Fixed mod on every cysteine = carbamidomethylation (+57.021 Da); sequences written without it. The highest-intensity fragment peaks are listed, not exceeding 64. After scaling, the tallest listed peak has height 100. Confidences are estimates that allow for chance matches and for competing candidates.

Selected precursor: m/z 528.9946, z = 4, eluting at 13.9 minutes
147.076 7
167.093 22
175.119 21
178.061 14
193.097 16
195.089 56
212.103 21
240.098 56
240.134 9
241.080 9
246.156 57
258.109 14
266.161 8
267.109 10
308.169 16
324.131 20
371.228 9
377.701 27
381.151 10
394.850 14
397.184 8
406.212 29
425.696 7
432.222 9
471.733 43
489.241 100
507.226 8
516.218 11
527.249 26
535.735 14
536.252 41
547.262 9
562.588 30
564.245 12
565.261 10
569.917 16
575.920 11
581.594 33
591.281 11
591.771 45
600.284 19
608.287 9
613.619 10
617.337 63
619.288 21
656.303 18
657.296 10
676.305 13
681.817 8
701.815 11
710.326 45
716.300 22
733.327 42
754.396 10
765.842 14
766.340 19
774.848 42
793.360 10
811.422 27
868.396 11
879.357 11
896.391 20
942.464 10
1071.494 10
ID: EQLGHEGYQEMGHKGGEAR
Estimated confidence: 0.99
Mods: none
Elemental formula: C87H133N29O31S
Error: +2.4 ppm
Explained intensity: 78%
Measured neutral mass: 2111.949 Da
Residues whose order the peaks leave open: E1-Q2, G16-E17
Assignments: int. GH-CO 167.093, y(1) 175.119, int. GH 195.089, b(2)-H2O 240.098, b(2)-NH3 241.080, y(2) 246.156, b(2) 258.109, int. HK 266.161, int. HE 267.109, int. GHE 324.131, y(7)++ 377.701, int. GHEG 381.151, y(8)++ 406.212, y(4) 432.222, y(9)++ 471.733, y(5) 489.241, y(10)-H2O++ 527.249, y(10)++ 536.252, b(5)-H2O 547.262, y(15)+++ 562.588, y(16)+++ 581.594, y(11)-H2O++ 591.281, y(11)-NH3++ 591.771, y(11)++ 600.284, y(6) 617.337, y(17)+++ 619.288, b(6)-H2O 676.305, y(12)++ 681.817, y(13)-NH3++ 701.815, y(13)++ 710.326, b(7)-H2O 733.327, y(7) 754.396, y(14)-H2O++ 765.842, y(14)-NH3++ 766.340, y(14)++ 774.848, y(8) 811.422, b(8)-H2O 896.391, y(9) 942.464, y(10) 1071.494

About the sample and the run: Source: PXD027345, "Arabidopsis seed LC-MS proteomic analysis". Species sampled: Arabidopsis thaliana. The study follows total protein levels in Arabidopsis seeds at five physiological stages of germination: dry seed and 6, 26, 48 and 72 hours after imbibition, each in three biological replicates. The proteome was compared with total and polysome-associated mRNA from the same extracts to test whether changes in polysome association precede changes in protein abundance. The sample: strain: Columbia-0; material: germinating seeds; genotype: wild type; extract: total protein, chloroform/methanol precipitation, tryptic digest. Proteolysis was carried out with trypsin. Fragmentation: HCD; instrument: Q Exactive HF.